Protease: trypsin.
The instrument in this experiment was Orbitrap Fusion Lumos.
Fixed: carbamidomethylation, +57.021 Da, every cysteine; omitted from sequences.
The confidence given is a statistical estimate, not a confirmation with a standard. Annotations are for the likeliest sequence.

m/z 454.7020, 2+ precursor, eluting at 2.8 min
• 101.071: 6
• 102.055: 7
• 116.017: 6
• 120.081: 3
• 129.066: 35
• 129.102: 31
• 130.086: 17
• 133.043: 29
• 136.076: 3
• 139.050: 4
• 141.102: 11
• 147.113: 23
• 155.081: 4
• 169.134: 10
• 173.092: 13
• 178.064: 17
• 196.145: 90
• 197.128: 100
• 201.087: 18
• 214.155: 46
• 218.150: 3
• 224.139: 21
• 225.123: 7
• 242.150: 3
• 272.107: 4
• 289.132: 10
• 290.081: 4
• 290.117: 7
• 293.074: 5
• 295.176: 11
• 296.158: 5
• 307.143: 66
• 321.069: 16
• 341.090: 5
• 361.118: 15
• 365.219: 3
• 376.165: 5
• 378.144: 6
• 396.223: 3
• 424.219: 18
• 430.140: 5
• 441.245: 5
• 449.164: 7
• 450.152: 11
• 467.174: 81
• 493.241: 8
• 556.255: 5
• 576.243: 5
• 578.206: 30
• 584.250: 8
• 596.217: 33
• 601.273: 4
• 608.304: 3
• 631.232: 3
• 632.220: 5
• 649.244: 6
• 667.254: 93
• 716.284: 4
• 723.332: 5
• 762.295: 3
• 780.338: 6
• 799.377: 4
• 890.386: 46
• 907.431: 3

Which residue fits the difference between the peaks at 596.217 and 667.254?
Peak-to-peak difference 71.037; matches alanine (A), residue mass 71.037.

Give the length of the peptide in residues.
7 residues.

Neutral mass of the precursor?
907.389 Da = 2 × (m/z − 1.00728).

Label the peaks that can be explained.
101.071 [a1], 102.055 [E immonium], 129.102 [y1-18], 130.086 [y1-17], 133.043 [C(cam) immonium], 147.113 [y1], 173.092 [internal AE-28], 201.087 [internal AE], 214.155 [a2], 224.139 [b2-18], 225.123 [b2-17], 242.150 [b2], 289.132 [y2-18], 290.081 [internal EC], 290.117 [y2-17], 293.074 [internal CC-28], 295.176 [b3-18], 296.158 [b3-17], 307.143 [y2], 321.069 [internal CC], 361.118 [internal AEC], 424.219 [b4-18], 449.164 [y3-18], 450.152 [y3-17], 467.174 [y3], 578.206 [y4-18], 584.250 [b5-18], 596.217 [y4], 649.244 [y5-18], 667.254 [y5], 762.295 [b6], 780.338 [y6]

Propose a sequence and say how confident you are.
QIAECCK (0.99)

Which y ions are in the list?
y1, y2, y3, y4, y5 and y6.

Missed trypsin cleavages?
Missed cleavages: none.